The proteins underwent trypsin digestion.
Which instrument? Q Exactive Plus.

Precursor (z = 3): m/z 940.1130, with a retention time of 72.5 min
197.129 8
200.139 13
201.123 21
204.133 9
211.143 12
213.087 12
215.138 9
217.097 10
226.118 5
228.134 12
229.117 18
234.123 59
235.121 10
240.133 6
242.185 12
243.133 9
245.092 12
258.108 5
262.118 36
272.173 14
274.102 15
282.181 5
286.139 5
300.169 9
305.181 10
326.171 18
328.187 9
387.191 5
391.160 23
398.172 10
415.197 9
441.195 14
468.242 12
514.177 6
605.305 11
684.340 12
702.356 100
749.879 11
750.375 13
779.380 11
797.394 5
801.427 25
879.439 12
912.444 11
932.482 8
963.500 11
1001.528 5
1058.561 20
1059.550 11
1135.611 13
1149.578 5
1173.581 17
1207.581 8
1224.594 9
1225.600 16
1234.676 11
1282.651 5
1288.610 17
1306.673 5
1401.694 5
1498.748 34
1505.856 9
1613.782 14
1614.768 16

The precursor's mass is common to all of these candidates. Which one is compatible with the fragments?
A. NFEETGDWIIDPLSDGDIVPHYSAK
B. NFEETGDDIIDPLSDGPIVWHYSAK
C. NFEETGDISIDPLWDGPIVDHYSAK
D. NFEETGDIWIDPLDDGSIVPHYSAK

D, namely NFEETGDIWIDPLDDGSIVPHYSAK. b and y ions with a match: 12 for A, 5 for B, 6 for C and 15 for D.

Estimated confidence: 0.99
Matched peaks: y3 (305.181); y4 (468.242); y5 (605.305); y6 (702.356); y7 (801.427); y9 (1001.528); y10 (1058.561); y11 (1173.581); y12 (1288.610); y13 (1401.694); y14 (1498.748); y14++ (749.879); y15 (1613.782); b2 (262.118); b3 (391.160); y2-H2O (200.139); y2-NH3 (201.123); y6-H2O (684.340); b2-NH3 (245.092); a2 (234.123); internal VP (197.129); internal PL (211.143); internal DP (213.087); internal DI (229.117); internal PH (235.121); internal IW-CO (272.173); internal TGD (274.102); internal GDI (286.139); internal IW (300.169); internal IDP (326.171); internal DIW (415.197); internal DPLD (441.195); y14++ isotope (750.375)